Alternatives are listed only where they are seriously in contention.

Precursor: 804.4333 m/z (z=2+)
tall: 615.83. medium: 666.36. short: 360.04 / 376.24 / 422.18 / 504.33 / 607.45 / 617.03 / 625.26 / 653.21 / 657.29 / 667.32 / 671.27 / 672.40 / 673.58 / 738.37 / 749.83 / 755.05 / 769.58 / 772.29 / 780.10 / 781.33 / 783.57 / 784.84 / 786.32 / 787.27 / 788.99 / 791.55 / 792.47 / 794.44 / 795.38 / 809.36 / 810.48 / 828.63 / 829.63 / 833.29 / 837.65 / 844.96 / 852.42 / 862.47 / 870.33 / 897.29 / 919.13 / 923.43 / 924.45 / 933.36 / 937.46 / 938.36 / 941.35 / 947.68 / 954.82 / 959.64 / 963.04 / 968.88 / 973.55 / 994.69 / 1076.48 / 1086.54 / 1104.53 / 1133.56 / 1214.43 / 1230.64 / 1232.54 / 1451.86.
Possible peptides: {"EFTPPVQAAYQK[TMT6plex]": "very high, 99%"}
Modified residues: a TMT 6/10/11-plex tag on K12 | Formula: C72[13C]4H115N16[15N]O21 | Calculated monoisotopic mass: 1606.8558 Da | Mass error: -2.3 ppm | Explained intensity: 72% | Backbone bonds with an ion: 9 of 11 | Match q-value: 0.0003 | From protein: Hemoglobin subunit beta (HBB, P68871) | Position in protein: 122-133 | Observed mass: 1606.852 Da
What each peak is: y1 at 376.24, y2 at 504.33, y3 at 667.32, y4 at 738.37, y5 at 809.36, y6 at 937.46, y8 at 1133.56, y9 at 1230.64, y9^2+ at 615.83, y10^2+ at 666.36, b6 at 671.27, b8 at 870.33, b9 at 941.35, b10 at 1104.53, b11 at 1232.54, y10-H2O^2+ at 657.29, b6-H2O at 653.21, b7-H2O at 781.33, b8-H2O at 852.42, b9-H2O at 923.43, b10-H2O at 1086.54, precursor-H2O^2+ at 795.38, b6 13C at 672.40, y5 13C at 810.48, y6 13C at 938.36

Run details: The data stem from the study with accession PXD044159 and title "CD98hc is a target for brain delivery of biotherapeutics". Species of origin: Homo sapiens. Proteins were proteolysed with trypsin. Run on Orbitrap Fusion, fragmented with CID. Low-resolution MS/MS; allow 0.5 m/z on fragment masses.